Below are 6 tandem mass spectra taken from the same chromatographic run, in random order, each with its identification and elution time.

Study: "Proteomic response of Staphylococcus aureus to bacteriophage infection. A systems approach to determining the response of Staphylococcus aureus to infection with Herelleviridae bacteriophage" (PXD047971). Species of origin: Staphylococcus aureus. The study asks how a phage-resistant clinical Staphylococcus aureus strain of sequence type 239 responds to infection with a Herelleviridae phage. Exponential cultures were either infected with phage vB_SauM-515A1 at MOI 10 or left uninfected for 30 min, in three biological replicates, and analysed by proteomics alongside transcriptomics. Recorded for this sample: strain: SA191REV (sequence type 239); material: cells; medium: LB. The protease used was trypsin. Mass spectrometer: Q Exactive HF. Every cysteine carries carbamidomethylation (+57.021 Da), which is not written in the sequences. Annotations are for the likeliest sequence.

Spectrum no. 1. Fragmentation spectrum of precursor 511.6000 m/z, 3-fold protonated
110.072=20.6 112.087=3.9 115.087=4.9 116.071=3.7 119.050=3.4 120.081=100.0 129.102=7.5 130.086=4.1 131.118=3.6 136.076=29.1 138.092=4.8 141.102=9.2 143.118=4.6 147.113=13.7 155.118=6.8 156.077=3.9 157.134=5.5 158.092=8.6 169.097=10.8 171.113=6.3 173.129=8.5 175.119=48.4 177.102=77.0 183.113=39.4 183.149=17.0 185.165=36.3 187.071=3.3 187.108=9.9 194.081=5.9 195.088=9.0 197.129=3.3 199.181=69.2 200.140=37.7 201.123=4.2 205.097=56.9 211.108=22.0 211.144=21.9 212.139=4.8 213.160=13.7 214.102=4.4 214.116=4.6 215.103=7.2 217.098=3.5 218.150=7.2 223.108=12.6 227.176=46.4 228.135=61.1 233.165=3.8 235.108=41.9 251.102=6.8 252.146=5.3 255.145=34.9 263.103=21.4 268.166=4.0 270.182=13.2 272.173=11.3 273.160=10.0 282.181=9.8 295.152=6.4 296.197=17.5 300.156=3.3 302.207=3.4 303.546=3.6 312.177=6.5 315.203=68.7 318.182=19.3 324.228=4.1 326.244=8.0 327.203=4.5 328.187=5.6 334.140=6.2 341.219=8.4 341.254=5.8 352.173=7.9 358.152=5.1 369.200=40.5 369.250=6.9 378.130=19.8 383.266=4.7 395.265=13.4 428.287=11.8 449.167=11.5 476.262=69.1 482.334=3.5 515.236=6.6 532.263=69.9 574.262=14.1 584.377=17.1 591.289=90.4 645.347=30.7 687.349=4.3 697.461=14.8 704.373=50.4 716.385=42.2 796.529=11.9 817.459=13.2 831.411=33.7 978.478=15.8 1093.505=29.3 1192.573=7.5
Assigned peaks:
- 120.081: imm F
- 532.263: y_4
- 228.135: b_2
- 175.119: y_1
- 716.385: y_6
- 369.200: y_3
- 200.140: a_2
- 831.411: y_7
- 645.347: y_5
- 1093.505: y_9
- 136.076: imm Y
- 211.108: b_2-NH3
- 110.072: imm H
- 378.130: int DFD
- 978.478: y_8
- 449.167: int DFDA
- 158.092: y_1-NH3
- 341.219: b_3
- 352.173: y_3-NH3
- 1192.573: y_10
- 515.236: y_4-NH3
- 312.177: y_2
- 295.152: y_2-NH3
- 334.140: int FDA
- 328.187: int LVD
- 358.152: int YGH
- 327.203: int NLV
- 112.087: imm R-NH3
- 300.156: int DAL
ID: LNLVDFDALYGHR, 99%
RT: 91.1 min

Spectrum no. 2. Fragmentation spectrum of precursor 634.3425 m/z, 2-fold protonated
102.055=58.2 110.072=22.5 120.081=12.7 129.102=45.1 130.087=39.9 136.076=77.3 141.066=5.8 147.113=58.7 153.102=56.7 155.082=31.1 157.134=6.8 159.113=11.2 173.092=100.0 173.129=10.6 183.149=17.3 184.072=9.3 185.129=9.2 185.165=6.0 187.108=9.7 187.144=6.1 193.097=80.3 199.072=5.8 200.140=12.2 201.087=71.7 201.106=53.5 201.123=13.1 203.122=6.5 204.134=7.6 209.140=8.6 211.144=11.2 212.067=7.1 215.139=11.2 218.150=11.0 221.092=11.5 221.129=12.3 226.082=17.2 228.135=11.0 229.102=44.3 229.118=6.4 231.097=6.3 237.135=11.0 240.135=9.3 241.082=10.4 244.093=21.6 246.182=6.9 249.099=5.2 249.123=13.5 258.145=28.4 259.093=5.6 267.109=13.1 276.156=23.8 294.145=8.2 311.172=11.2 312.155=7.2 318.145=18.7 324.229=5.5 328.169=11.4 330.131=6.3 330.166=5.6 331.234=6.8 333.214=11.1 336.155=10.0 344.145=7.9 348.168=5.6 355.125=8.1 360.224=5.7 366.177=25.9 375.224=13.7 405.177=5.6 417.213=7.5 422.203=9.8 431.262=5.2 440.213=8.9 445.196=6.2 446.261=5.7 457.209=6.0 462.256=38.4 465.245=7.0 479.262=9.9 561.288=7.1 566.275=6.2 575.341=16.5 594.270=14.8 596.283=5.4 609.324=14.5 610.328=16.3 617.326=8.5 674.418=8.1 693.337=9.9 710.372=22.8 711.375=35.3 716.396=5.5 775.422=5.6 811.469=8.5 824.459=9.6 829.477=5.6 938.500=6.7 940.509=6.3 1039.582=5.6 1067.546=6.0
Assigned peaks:
- 147.113: y_1
- 102.055: imm E
- 201.106: a_2
- 129.102: y_1-H2O
- 229.102: b_2
- 130.087: y_1-NH3
- 462.256: y_4
- 366.177: int VEH
- 110.072: imm H
- 575.341: y_5
- 594.270: b_5
- 328.169: b_3
- 333.214: y_3
- 479.262: int EHVL
- 693.337: b_6
- 811.469: y_7
- 312.155: int LES-H2O
- 561.288: b_10 2+
- 465.245: int VEHV
- 246.182: y_2
- 940.509: y_8
- 566.275: a_5
- 457.209: b_4
- 1039.582: y_9
- 330.166: int LES
- 348.168: int VEH-H2O
ID: PMVEHVLESVK, 99%
RT: 63.6 min

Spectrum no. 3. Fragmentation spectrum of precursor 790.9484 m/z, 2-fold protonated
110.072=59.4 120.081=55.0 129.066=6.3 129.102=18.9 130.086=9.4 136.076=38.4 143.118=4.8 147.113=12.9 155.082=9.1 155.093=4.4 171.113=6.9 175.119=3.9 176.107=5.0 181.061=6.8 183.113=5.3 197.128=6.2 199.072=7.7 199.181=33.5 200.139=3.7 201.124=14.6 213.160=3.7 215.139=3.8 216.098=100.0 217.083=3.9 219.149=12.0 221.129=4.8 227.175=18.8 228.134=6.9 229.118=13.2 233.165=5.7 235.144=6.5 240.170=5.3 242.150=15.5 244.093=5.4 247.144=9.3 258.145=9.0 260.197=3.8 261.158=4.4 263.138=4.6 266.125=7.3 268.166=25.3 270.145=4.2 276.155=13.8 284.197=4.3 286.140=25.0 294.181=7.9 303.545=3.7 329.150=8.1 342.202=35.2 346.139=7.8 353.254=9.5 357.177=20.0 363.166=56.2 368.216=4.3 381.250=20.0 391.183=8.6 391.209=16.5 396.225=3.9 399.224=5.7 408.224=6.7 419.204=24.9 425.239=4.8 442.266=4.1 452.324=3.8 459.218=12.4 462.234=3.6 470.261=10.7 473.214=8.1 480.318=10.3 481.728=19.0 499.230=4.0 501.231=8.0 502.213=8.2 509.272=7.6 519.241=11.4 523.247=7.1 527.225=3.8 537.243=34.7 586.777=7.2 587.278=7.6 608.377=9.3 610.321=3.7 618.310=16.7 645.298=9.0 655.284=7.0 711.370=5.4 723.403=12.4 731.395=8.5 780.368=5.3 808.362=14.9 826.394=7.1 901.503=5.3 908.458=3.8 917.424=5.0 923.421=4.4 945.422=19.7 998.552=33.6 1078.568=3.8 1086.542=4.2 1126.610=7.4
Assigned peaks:
- 342.202: b_3
- 998.552: y_9
- 199.181: a_2
- 129.102: y_1-H2O
- 227.175: b_2
- 618.310: y_5
- 276.155: y_2
- 147.113: y_1
- 519.241: y_4
- 130.086: y_1-NH3
- 258.145: y_2-H2O
- 391.183: y_3
- 731.395: y_6
- 502.213: y_4-NH3
- 501.231: y_4-H2O
- 1126.610: y_11
- 901.503: y_8
ID: LLDLGAPGIIVQN(deam)EK, 99%
RT: 91.8 min

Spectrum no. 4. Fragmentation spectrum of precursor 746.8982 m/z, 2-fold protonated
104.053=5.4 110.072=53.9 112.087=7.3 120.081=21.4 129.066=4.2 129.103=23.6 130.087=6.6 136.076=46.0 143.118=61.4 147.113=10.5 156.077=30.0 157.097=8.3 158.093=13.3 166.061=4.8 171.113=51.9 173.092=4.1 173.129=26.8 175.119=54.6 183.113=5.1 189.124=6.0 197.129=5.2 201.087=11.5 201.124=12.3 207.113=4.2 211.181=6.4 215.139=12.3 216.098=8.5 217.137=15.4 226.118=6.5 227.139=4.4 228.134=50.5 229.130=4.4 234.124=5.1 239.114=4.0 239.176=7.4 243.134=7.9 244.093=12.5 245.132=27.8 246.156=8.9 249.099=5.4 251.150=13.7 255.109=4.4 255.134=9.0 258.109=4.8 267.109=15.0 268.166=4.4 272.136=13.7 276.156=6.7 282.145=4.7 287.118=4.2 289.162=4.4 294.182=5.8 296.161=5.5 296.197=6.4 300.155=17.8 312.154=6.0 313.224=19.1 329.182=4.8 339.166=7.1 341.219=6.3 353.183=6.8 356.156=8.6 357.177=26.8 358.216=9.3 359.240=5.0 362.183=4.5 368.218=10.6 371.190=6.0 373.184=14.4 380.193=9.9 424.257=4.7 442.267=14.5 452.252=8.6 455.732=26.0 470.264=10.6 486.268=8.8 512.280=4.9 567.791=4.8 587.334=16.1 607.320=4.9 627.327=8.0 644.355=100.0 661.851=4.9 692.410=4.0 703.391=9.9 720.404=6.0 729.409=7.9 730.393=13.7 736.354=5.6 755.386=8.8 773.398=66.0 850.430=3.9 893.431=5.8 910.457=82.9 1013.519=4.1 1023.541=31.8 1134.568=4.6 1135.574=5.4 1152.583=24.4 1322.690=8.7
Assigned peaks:
- 644.355: y_6
- 910.457: y_8
- 773.398: y_7
- 143.118: a_2
- 175.119: y_1
- 110.072: imm H
- 171.113: b_2
- 228.134: b_3
- 1023.541: y_9
- 245.132: int ML
- 455.732: y_8 2+
- 1152.583: y_10
- 313.224: a_4
- 300.155: int GLE
- 587.334: y_5
- 217.137: int ML-CO
- 267.109: int HE
- 442.267: a_5
- 251.150: int IH
- 158.093: y_1-NH3
- 215.139: int LE-CO
- 470.264: b_5
- 380.193: int EIH
- 246.156: y_2
- 755.386: y_7-H2O
- 1322.690: y_12
- 452.252: b_5-H2O
- 627.327: y_6-NH3
- 243.134: int LE
- 112.087: imm R-NH3
- 341.219: b_4
- 720.404: b_7
- 893.431: y_8-NH3
- 249.099: int HE-H2O
- 104.053: imm M
- 1135.574: b_11 isotope
- 359.240: y_3
- 661.851: y_12 2+
- 282.145: int GLE-H2O
- 1134.568: b_11
- 362.183: int EIH-H2O
- 229.130: y_2-NH3
- 239.114: int HE-CO
- 692.410: a_7
ID: GIGLEIHEGPMLAR, 99%
RT: 74.0 min

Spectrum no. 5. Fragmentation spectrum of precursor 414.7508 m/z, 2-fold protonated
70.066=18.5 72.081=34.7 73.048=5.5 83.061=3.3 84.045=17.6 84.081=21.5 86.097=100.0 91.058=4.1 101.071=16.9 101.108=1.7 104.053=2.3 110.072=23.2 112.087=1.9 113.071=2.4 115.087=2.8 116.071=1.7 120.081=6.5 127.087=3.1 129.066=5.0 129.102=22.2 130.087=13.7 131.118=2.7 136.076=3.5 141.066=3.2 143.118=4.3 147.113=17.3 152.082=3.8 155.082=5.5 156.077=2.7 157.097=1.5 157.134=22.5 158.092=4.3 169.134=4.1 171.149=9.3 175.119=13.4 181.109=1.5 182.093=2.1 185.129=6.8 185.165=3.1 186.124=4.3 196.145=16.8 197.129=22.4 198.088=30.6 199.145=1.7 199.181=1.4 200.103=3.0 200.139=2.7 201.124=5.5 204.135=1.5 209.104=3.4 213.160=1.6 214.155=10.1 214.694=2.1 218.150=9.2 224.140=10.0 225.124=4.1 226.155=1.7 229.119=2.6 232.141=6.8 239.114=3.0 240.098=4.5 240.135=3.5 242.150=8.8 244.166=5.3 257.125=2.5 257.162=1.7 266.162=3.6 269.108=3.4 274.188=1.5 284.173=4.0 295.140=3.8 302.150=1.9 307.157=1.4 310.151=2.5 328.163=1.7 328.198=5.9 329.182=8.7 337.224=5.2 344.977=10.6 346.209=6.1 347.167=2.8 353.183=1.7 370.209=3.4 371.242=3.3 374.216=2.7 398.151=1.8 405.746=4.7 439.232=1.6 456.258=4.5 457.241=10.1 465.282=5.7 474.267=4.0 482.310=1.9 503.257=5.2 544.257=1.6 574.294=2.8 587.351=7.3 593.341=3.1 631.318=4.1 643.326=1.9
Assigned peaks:
- 86.097: imm L/I
- 129.102: y_1-H2O
- 84.081: imm K-NH3
- 84.045: imm Q-NH3
- 147.113: y_1
- 101.071: a_1
- 130.087: y_1-NH3
- 457.241: y_4-NH3
- 214.155: a_2
- 224.140: b_2-H2O
- 218.150: y_2
- 242.150: b_2
- 329.182: y_3-NH3
- 587.351: y_5
- 346.209: y_3
- 328.198: y_3-H2O
- 465.282: b_4-H2O
- 201.124: y_2-NH3
- 337.224: b_3-H2O
- 405.746: precursor-H2O 2+
- 456.258: y_4-H2O
- 225.124: b_2-NH3
- 474.267: y_4
- 370.209: int LQQ
- 593.341: b_5-H2O
- 200.139: y_2-H2O
- 328.163: int QQA
- 101.108: imm K
ID: QLLQQAK, 99%
RT: 39.7 min

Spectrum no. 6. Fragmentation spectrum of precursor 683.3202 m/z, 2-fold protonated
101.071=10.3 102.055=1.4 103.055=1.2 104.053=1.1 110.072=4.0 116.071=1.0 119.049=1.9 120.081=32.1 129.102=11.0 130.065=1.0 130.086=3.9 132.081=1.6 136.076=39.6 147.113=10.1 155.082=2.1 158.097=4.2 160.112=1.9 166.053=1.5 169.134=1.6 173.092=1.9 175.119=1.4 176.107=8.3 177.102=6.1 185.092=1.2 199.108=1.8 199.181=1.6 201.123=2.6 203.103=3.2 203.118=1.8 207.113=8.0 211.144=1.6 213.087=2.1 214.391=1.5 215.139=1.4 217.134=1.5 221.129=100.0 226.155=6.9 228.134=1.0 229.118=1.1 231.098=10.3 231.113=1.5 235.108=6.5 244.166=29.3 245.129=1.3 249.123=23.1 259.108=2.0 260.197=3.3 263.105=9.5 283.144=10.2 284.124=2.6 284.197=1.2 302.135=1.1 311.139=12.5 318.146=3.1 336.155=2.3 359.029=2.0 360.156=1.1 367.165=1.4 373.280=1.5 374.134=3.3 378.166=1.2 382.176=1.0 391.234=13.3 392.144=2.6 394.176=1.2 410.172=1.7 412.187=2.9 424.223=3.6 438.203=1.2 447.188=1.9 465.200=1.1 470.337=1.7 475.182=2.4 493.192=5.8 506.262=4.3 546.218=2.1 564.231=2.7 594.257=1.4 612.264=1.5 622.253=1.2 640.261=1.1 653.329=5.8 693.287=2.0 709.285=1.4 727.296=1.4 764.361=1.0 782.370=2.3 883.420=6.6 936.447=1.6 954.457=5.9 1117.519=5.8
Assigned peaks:
- 221.129: a_2
- 136.076: imm Y
- 120.081: imm F
- 244.166: y_2
- 249.123: b_2
- 391.234: y_3
- 311.139: int FY
- 129.102: y_1-H2O
- 231.098: int TE
- 283.144: int FY-CO
- 147.113: y_1
- 263.105: int FD
- 207.113: int YA-CO
- 226.155: y_2-H2O
- 883.420: y_7
- 235.108: int YA
- 954.457: y_8
- 653.329: y_5
- 1117.519: y_9
- 493.192: int TEFD
- 506.262: y_4
- 130.086: y_1-NH3
- 374.134: int EFD-H2O
- 203.103: int TE-CO
- 318.146: int YAT-H2O
- 412.187: b_3
- 392.144: int EFD
- 284.124: int ATE-H2O
- 336.155: int YAT
- 782.370: y_6
- 213.087: int TE-H2O
- 155.082: int AT-H2O
- 173.092: int AT
- 410.172: int FDF
- 936.447: y_8-H2O
- 231.113: b_2-H2O
- 217.134: int FP-CO
- 102.055: imm E
- 245.129: int FP
- 378.166: int TEF
- 394.176: b_3-H2O
- 302.135: int ATE
- 360.156: int DFP
- 465.200: int YATE
- 382.176: int FYA
- 764.361: y_6-H2O
ID: TFYATEFDFPK, 99%
RT: 86.9 min